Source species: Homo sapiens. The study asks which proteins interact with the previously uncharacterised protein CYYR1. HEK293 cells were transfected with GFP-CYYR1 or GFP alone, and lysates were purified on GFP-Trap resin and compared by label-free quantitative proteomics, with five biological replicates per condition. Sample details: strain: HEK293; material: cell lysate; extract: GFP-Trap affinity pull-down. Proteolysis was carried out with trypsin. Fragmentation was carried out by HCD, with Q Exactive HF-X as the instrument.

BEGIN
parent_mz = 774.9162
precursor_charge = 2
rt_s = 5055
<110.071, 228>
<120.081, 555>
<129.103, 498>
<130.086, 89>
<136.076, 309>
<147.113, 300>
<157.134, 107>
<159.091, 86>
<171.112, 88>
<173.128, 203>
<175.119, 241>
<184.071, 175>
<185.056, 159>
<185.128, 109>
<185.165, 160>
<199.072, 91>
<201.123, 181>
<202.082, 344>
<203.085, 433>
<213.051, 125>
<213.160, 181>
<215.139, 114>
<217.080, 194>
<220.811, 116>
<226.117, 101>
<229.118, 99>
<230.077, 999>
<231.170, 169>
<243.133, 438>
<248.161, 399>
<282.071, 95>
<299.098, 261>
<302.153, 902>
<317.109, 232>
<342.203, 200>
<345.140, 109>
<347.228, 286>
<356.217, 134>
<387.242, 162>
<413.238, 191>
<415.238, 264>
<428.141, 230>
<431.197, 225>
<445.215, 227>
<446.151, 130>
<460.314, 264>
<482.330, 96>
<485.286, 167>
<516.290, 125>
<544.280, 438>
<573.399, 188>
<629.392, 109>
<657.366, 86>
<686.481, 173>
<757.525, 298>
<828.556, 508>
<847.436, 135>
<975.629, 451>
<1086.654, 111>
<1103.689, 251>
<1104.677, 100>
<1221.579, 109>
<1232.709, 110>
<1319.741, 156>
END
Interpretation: NDSEQFAALLLVTK
Estimated confidence: 99%
Not ruled out: nothing close
Chemical formula: C69H113N17O23
Monoisotopic mass: 1547.8195 Da
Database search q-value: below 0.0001
Protein: Neurochondrin (NCDN, Q9UBB6)
Protein positions: 48-61
Organism: Homo sapiens
Measured neutral mass: 1547.818 Da
Order taken from the database: N1-D2
Assignments: 147.11 is y1, 248.16 is y2, 347.23 is y3, 460.31 is y4, 573.40 is y5, 686.48 is y6, 757.53 is y7, 828.56 is y8, 975.63 is y9, 1103.69 is y10, 1319.74 is y12, 230.08 is b2, 317.11 is b3, 446.15 is b4, 129.10 is y1-H2O, 130.09 is y1-NH3, 1086.65 is y10-NH3, 213.05 is b2-NH3, 299.10 is b3-H2O, 428.14 is b4-H2O, 202.08 is a2, 157.13 is internal AL-CO, 173.13 is internal VT-CO, 185.13 is internal AL, 185.17 is internal LV-CO, 199.07 is internal SE-H2O, 201.12 is internal VT, 213.16 is internal LV, 217.08 is internal SE, 345.14 is internal SEQ, 120.08 is F immonium